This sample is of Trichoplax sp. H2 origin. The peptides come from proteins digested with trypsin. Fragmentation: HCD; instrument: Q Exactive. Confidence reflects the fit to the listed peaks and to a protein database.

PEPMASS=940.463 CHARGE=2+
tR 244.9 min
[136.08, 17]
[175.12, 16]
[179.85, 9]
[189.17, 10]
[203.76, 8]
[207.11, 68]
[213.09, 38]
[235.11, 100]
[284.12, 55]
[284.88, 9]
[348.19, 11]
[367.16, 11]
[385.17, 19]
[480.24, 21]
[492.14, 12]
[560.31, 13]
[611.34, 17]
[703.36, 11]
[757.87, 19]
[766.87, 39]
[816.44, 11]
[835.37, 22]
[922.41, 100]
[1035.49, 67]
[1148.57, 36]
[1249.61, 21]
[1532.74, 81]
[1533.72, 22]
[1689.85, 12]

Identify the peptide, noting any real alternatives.
AYIPDATLLSC[+57.0215]DSANIR (secure)

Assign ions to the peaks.
235.11 b2 | 922.41 y8 | 1532.74 y14 | 207.11 a2 | 1035.49 y9 | 284.12 PDA internal | 766.87 y14^2+ | 213.09 PD internal | 1148.57 y10 | 835.37 y7 | 1249.61 y11 | 385.17 PDAT internal | 757.87 y14-H2O^2+ | 611.34 PDATLL internal | 136.08 immonium Y | 175.12 y1 | 560.31 y5 | 348.19 b3

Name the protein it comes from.
Integrin alpha-2 domain-containing protein (TRIADDRAFT_54908, B3RTB9, Trichoplax adhaerens), residues 839 to 855.

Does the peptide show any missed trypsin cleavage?
No.

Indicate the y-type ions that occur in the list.
y1, y5, y7, y8, y9, y10, y11 and y14.

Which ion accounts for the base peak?
The signal at m/z 235.11 is annotated b2: the first 2 residues (AY), charge 1+.